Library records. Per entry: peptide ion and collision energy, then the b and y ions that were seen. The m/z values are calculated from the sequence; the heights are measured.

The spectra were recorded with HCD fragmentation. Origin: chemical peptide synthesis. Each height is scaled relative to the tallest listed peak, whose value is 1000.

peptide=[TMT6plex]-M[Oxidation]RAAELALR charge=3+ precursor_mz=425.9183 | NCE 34
(175.119, 1000) [y1]
(180.124, 20) [y3 2+]
(236.666, 40) [y4 2+]
(267.157, 60) [b2 2+]
(288.203, 140) [y2]
(302.676, 10) [b3 2+]
(359.240, 490) [y3]
(372.224, 20) [y7 2+]
(377.206, 20) [b1]
(402.715, 90) [b5 2+]
(450.275, 310) [y8 2+]
(459.257, 90) [b6 2+]
(472.324, 490) [y4]
(494.776, 180) [b7 2+]
(551.318, 50) [b8 2+]
(601.367, 190) [y5]
(672.404, 100) [y6]
(743.441, 100) [y7]

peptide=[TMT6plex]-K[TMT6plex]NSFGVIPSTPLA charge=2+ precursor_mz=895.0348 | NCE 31
(203.139, 40) [y2]
(300.192, 540) [y3]
(401.239, 80) [y4]
(546.334, 400) [b6 2+]
(585.324, 290) [y6]
(587.428, 30) [b1]
(602.876, 1000) [b7 2+]
(651.403, 40) [b8 2+]
(694.919, 150) [b9 2+]
(698.408, 40) [y7]
(701.471, 10) [b2]
(745.443, 250) [b10 2+]
(788.503, 10) [b3]
(850.511, 60) [b12 2+]
(935.571, 30) [b4]
(992.593, 30) [b5]
(1091.661, 230) [b6]
(1204.745, 510) [b7]
(1388.830, 30) [b9]
(1489.878, 90) [b10]

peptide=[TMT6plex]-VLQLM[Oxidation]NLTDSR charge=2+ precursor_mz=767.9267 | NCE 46
(175.119, 250) [y1]
(262.151, 1000) [y2]
(329.239, 470) [b1]
(377.178, 80) [y3]
(442.323, 330) [b2]
(478.226, 20) [y4]
(570.381, 370) [b3]
(591.310, 20) [y5]
(683.465, 120) [b4]
(705.353, 40) [y6]

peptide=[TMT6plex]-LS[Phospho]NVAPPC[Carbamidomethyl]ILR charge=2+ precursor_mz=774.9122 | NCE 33
(175.119, 390) [y1]
(288.203, 50) [y2]
(343.254, 420) [b1]
(401.287, 40) [y3]
(510.253, 100) [b2]
(561.318, 10) [y4]
(624.296, 40) [b3]
(658.370, 70) [y5]
(723.364, 280) [b4]
(755.423, 1000) [y6]
(794.401, 560) [b5]
(826.460, 390) [y7]
(925.529, 90) [y8]
(1039.572, 220) [y9]
(1148.537, 10) [b8]
(1206.570, 20) [y10]
(1374.705, 10) [b10]

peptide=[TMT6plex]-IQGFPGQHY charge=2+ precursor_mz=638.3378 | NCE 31
(182.081, 20) [y1]
(319.140, 550) [y2]
(343.254, 100) [b1]
(447.199, 10) [y3]
(471.313, 100) [b2]
(504.220, 20) [y4]
(528.334, 200) [b3]
(547.801, 170) [b8 2+]
(601.273, 240) [y5]
(675.403, 910) [b4]
(748.341, 10) [y6]
(772.456, 20) [b5]
(805.363, 20) [y7]
(829.477, 250) [b6]
(933.421, 10) [y8]
(957.536, 1000) [b7]

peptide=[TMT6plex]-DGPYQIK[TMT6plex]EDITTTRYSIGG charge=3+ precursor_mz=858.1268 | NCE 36
(345.197, 500) [b1]
(402.219, 222) [b2]
(630.871, 222) [b7 2+]
(652.341, 56) [y6]
(662.335, 167) [b4]
(695.393, 222) [b8 2+]
(752.906, 1000) [b9 2+]
(790.393, 222) [b5]
(809.448, 222) [b10 2+]
(835.452, 111) [y13 2+]
(854.437, 111) [y8]
(859.972, 111) [b11 2+]
(891.994, 111) [y14 2+]
(903.477, 111) [b6]
(955.484, 222) [y9]
(961.020, 56) [b13 2+]
(1068.568, 500) [y10]
(1086.081, 111) [y17 2+]
(1114.592, 444) [y18 2+]
(1183.595, 167) [y11]
(1312.638, 111) [y12]

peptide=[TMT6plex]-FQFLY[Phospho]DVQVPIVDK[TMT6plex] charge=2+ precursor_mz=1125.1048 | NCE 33
(376.276, 650) [y1]
(377.239, 140) [b1]
(491.303, 170) [y2]
(505.297, 290) [b2]
(590.371, 170) [y3]
(652.366, 210) [b3]
(765.450, 200) [b4]
(800.508, 1000) [y5]
(899.576, 200) [y6]
(1008.479, 100) [b5]
(1027.635, 60) [y7]
(1123.506, 270) [b6]
(1126.703, 140) [y8]
(1222.575, 110) [b7]
(1241.730, 90) [y9]
(1350.633, 180) [b8]
(1449.702, 310) [b9]

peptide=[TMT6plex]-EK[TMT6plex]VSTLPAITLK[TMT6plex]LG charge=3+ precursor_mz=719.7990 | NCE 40
(189.123, 20) [y2]
(358.739, 120) [b2 2+]
(359.213, 70) [b1]
(408.273, 150) [b3 2+]
(451.789, 520) [b4 2+]
(502.313, 1000) [b5 2+]
(546.381, 430) [y3]
(558.855, 770) [b6 2+]
(607.381, 130) [b7 2+]
(642.900, 350) [b8 2+]
(659.465, 270) [y4]
(699.442, 110) [b9 2+]
(716.471, 70) [b2]
(749.966, 40) [b10 2+]
(760.513, 490) [y5]
(815.539, 80) [b3]
(873.597, 170) [y6]
(902.571, 110) [b4]
(944.634, 110) [y7]
(1003.619, 190) [b5]
(1041.687, 350) [y8]
(1116.703, 150) [b6]
(1154.771, 30) [y9]
(1284.793, 60) [b8]

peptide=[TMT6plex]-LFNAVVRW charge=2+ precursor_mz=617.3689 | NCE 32
(205.097, 100) [y1]
(343.254, 400) [b1]
(361.198, 80) [y2]
(460.267, 60) [y3]
(490.323, 130) [b2]
(515.324, 1000) [b7 2+]
(559.335, 70) [y4]
(604.366, 240) [b3]
(630.372, 90) [y5]
(675.403, 760) [b4]
(744.415, 210) [y6]
(774.471, 940) [b5]
(873.540, 530) [b6]
(891.484, 770) [y7]

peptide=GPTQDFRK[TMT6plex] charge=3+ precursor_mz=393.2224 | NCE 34
(155.081, 90) [b2]
(256.129, 20) [b3]
(266.692, 20) [y2 2+]
(340.226, 1000) [y3 2+]
(376.276, 210) [y1]
(397.740, 130) [y4 2+]
(461.769, 300) [y5 2+]
(512.293, 940) [y6 2+]
(560.819, 30) [y7 2+]

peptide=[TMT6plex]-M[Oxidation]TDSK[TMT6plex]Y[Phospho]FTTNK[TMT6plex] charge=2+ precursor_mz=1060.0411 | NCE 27
(376.276, 350) [y1]
(377.206, 150) [b1]
(478.253, 70) [b2]
(490.319, 180) [y2]
(591.366, 110) [y3]
(593.280, 1000) [b3]
(680.312, 70) [b4]
(692.414, 160) [y4]
(763.905, 950) [y8 2+]
(821.418, 110) [y9 2+]
(839.482, 100) [y5]
(871.942, 190) [y10 2+]
(1037.570, 140) [b5]
(1526.802, 800) [y8]
(1742.877, 90) [y10]
(1743.807, 110) [b10]

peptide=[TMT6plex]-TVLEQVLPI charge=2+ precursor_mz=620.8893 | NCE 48
(229.155, 1000) [y2]
(331.218, 350) [b1]
(430.286, 660) [b2]
(543.370, 560) [b3]
(672.413, 790) [b4]
(800.472, 480) [b5]
(899.540, 40) [b6]

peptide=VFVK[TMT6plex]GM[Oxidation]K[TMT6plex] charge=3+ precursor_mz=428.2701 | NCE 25
(247.144, 520) [b2]
(262.159, 20) [y2 2+]
(290.670, 50) [y3 2+]
(352.239, 90) [b4 2+]
(376.276, 250) [y1]
(469.299, 990) [y4 2+]
(518.833, 1000) [y5 2+]
(523.311, 60) [y2]
(580.333, 340) [y3]
(592.367, 170) [y6 2+]
(703.470, 20) [b4]

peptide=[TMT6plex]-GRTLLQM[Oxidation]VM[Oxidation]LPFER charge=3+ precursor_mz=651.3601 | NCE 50
(175.119, 1000) [y1]
(222.150, 130) [b2 2+]
(226.119, 100) [y3 2+]
(272.674, 140) [b3 2+]
(274.645, 20) [y4 2+]
(287.192, 60) [b1]
(304.162, 100) [y2]
(329.216, 110) [b4 2+]
(385.758, 150) [b5 2+]
(443.293, 30) [b2]
(449.787, 540) [b6 2+]
(451.230, 70) [y3]
(523.305, 110) [b7 2+]
(544.340, 40) [b3]
(548.283, 440) [y4]
(572.839, 20) [b8 2+]
(657.424, 100) [b4]
(661.367, 140) [y5]
(770.509, 150) [b5]
(898.567, 150) [b6]
(1144.671, 10) [b8]